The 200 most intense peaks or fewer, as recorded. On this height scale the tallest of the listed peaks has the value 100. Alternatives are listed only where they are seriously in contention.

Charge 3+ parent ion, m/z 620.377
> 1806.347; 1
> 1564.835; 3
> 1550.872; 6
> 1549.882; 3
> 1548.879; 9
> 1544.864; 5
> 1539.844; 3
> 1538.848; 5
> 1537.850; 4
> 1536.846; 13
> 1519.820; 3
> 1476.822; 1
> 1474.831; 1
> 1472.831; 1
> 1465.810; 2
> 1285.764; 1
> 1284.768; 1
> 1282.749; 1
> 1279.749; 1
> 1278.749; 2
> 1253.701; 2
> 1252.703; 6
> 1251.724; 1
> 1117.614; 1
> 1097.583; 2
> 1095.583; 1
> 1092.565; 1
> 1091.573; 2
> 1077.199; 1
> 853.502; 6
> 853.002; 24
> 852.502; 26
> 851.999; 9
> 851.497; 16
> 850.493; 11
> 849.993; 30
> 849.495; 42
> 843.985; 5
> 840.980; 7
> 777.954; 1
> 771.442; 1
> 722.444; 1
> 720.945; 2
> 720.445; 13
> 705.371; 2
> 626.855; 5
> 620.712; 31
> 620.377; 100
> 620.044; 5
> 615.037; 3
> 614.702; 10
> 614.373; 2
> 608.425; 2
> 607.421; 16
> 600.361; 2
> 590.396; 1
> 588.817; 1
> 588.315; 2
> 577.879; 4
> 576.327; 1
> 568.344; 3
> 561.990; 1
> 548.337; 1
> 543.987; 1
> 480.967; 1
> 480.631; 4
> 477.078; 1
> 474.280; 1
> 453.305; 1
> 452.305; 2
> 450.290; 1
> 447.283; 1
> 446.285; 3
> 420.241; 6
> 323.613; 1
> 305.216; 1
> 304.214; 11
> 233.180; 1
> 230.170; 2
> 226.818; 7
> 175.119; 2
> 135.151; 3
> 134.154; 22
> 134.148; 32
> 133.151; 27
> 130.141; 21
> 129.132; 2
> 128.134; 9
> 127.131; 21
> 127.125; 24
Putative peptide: (tmtpro)-DGVEK(tmtpro)DK(tmtpro)R
Confidence: high, 99%
Alternatives: none
PTMs: a TMTpro tag on the N-terminus, a TMTpro tag on K5 and a TMTpro tag on K7 | Elemental formula: C62[13C]21H142N16[15N]6O24 | Calculated mass: 1858.1094 Da | Intensity explained: 57% | Bonds covered: 6 of 7 | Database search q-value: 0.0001 | Observed mass: 1858.109 Da | Residues the ladder does not order: G2-V3
Fragment assignments:
reporter	127.125
reporter	127.131
reporter	128.134
reporter	129.132
reporter	130.141
reporter	133.151
reporter	134.148
reporter	134.154
reporter	135.151
y1	175.119
y2 2+	304.214
cleaved tag	305.216
b1	420.241
y7 3+	480.631
y7 3+ M+1	480.967
a3	548.337
b3	576.327
y4 2+	577.879
y2-NH3	590.396
y2	607.421
y2 M+1	608.425
prec-H2O 3+	614.373
prec-NH3 3+	614.702
prec-NH3 3+ M+1	615.037
prec 3+	620.377
prec 3+ M+1	620.712
b6 2+	626.855
b4	705.371
y7 2+	720.445
y7 2+ M+1	720.945
y3	722.444
b6	1252.703
b6 M+1	1253.701

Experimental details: The proteins were cleaved with trypsin. Acquired on Orbitrap Fusion Lumos.